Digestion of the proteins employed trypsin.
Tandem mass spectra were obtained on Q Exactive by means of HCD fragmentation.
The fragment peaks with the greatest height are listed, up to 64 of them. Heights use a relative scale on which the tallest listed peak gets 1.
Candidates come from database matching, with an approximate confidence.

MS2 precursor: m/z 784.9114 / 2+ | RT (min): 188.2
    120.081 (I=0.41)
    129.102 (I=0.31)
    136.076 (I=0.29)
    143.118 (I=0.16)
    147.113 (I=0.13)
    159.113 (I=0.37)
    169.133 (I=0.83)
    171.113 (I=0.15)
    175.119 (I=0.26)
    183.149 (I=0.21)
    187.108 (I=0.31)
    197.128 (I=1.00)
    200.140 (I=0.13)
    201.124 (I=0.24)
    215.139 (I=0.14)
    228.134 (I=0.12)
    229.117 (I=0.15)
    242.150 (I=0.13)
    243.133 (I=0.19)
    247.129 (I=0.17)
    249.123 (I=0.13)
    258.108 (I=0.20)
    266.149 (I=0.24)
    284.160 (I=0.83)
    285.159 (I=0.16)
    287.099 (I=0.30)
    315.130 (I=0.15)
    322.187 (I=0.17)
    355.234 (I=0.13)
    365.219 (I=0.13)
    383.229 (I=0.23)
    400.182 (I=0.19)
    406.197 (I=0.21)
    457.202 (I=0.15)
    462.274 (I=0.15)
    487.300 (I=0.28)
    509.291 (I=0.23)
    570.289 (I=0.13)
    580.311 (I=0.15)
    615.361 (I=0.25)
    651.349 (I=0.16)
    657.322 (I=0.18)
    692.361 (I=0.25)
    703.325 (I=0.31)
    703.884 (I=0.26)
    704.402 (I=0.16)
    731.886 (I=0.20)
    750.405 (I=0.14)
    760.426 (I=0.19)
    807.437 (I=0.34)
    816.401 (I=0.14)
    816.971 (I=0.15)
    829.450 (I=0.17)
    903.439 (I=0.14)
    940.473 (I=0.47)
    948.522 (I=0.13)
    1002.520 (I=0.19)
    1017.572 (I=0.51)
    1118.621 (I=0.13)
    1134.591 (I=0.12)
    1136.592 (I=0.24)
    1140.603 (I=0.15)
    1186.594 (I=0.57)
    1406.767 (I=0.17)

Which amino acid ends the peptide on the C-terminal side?
Aspartate, symbol D.

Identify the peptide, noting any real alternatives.
SVPVPSVSLGLGNDLD (prob. 0.99)

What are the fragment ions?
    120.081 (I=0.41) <?>
    129.102 (I=0.31) <?>
    136.076 (I=0.29) <?>
    143.118 (I=0.16) <?>
    147.113 (I=0.13) <?>
    159.113 (I=0.37) <a(2)>
    169.133 (I=0.83) <?>
    171.113 (I=0.15) <?>
    175.119 (I=0.26) <?>
    183.149 (I=0.21) <?>
    187.108 (I=0.31) <b(2)>
    197.128 (I=1.00) <?>
    200.140 (I=0.13) <?>
    201.124 (I=0.24) <?>
    215.139 (I=0.14) <?>
    228.134 (I=0.12) <internal GLG>
    229.117 (I=0.15) <y(2)-H2O>
    242.150 (I=0.13) <?>
    243.133 (I=0.19) <?>
    247.129 (I=0.17) <y(2)>
    249.123 (I=0.13) <?>
    258.108 (I=0.20) <?>
    266.149 (I=0.24) <b(3)-H2O>
    284.160 (I=0.83) <b(3)>
    285.159 (I=0.16) <?>
    287.099 (I=0.30) <internal GND>
    315.130 (I=0.15) <?>
    322.187 (I=0.17) <?>
    355.234 (I=0.13) <a(4)>
    365.219 (I=0.13) <b(4)-H2O>
    383.229 (I=0.23) <b(4)>
    400.182 (I=0.19) <internal LGND>
    406.197 (I=0.21) <?>
    457.202 (I=0.15) <?>
    462.274 (I=0.15) <b(5)-H2O>
    487.300 (I=0.28) <?>
    509.291 (I=0.23) <?>
    570.289 (I=0.13) <?>
    580.311 (I=0.15) <?>
    615.361 (I=0.25) <?>
    651.349 (I=0.16) <?>
    657.322 (I=0.18) <?>
    692.361 (I=0.25) <?>
    703.325 (I=0.31) <y(7)>
    703.884 (I=0.26) <?>
    704.402 (I=0.16) <?>
    731.886 (I=0.20) <?>
    750.405 (I=0.14) <?>
    760.426 (I=0.19) <?>
    807.437 (I=0.34) <?>
    816.401 (I=0.14) <y(8)>
    816.971 (I=0.15) <?>
    829.450 (I=0.17) <?>
    903.439 (I=0.14) <y(9)>
    940.473 (I=0.47) <?>
    948.522 (I=0.13) <?>
    1002.520 (I=0.19) <?>
    1017.572 (I=0.51) <?>
    1118.621 (I=0.13) <?>
    1134.591 (I=0.12) <?>
    1136.592 (I=0.24) <?>
    1140.603 (I=0.15) <?>
    1186.594 (I=0.57) <y(12)>
    1406.767 (I=0.17) <?>

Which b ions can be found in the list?
b2, b3 and b4.

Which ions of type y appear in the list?
y2, y7, y8, y9 and y12.